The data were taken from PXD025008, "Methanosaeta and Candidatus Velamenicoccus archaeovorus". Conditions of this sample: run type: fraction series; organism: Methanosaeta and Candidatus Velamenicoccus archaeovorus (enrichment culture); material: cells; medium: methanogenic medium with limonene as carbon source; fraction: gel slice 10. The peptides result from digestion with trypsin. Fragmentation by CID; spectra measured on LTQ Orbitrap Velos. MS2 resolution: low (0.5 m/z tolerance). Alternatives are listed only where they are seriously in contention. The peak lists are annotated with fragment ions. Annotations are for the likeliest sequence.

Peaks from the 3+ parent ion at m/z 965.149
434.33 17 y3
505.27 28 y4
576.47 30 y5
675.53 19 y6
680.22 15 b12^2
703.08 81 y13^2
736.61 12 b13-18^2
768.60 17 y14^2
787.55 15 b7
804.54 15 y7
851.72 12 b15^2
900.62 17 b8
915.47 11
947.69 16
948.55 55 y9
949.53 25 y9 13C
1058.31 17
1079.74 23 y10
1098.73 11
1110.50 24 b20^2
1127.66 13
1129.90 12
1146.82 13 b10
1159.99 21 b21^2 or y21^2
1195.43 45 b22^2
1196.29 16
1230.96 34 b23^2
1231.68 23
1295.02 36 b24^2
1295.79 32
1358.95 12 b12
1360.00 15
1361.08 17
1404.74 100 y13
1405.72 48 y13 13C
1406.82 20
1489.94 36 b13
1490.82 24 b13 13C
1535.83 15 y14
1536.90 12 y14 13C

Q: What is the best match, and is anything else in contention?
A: SFKPDLVLMDVLMPDLMGSEVAAQMR (prob. 0.99)

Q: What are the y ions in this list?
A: y3, y4, y5, y6, y7, y9, y10, y13 and y14.